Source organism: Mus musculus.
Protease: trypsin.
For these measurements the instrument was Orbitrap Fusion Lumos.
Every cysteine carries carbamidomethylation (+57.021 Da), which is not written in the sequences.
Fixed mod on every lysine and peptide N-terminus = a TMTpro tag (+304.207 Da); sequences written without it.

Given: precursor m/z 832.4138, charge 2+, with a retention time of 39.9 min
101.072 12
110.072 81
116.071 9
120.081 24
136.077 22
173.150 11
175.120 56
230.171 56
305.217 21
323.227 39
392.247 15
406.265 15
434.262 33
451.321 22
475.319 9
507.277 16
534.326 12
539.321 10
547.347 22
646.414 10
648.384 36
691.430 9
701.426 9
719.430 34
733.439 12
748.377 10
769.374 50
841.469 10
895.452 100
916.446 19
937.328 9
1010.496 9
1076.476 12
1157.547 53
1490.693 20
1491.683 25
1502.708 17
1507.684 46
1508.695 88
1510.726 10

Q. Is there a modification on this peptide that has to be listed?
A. No modifications to list.

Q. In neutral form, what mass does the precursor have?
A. Evaluating 2 × (m/z − 1.00728) gives 1662.813 Da.

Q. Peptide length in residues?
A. Its length is 11 residues.

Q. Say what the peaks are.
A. y1 +R at 175.120, y6 at 748.377, y7 +F at 895.452, y9 +FD at 1157.547, b1 +S at 392.247, b2 +D at 507.277, b4 +FD at 769.374, b5 +F at 916.446, b6 +C at 1076.476, imm(Q) at 101.072, imm(F) at 120.081, whole tag at 305.217

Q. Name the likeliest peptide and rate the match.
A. SDFDFCQTAIR (0.99)

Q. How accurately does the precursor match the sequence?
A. Expected m/z 832.4071; deviation +8.0 ppm.

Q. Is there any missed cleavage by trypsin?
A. Missed cleavages: none.

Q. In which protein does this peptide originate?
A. Threonine synthase-like 1 (Thnsl1, Q8BH55), residues 435 to 445.

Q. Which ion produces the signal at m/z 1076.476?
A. The peak at m/z 1076.476 belongs to b6, i.e. the first 6 residues (SDFDFC), charge 1+.